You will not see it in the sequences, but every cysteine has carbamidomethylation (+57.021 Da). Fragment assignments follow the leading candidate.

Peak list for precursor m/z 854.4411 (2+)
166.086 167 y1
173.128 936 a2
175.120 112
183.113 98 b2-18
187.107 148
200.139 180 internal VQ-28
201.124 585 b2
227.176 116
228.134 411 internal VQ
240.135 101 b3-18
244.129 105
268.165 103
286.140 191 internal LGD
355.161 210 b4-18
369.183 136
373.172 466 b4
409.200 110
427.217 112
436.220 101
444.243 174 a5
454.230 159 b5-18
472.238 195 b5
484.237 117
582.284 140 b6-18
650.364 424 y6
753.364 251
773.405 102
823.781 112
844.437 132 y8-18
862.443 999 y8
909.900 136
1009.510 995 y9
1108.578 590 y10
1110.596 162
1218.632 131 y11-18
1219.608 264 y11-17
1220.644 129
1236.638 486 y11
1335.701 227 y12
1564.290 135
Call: SLGDVQVFPDRGTVAF (99%)
Modified residues: none | Calculated monoisotopic mass: 1706.8628 Da | Error: +2.8 ppm | Intensity explained: 79% | Backbone bonds with an ion: 8 of 15 | Protein match: Elongation factor 2 (MMYC01_204380, A0A175W8E2) | Position in protein: 198-213 | Protein's organism: Madurella mycetomatis | Order not fixed by the main ion series: S1-L2, G3-D4, P9-D10, R11-A15

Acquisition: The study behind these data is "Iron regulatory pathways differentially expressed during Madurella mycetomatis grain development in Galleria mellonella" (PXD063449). Source organism: Madurella mycetomatis. Sample details: strain: MM55; material: mycelia; treatment: iron limitation; time: 7 days; medium: iron-deplete yeast nitrogen base with glucose and glutamine, pH 6.5; extract: SDS lysate, FASP tryptic digest. The peptides come from proteins digested with trypsin. Run on Q Exactive, fragmented with HCD.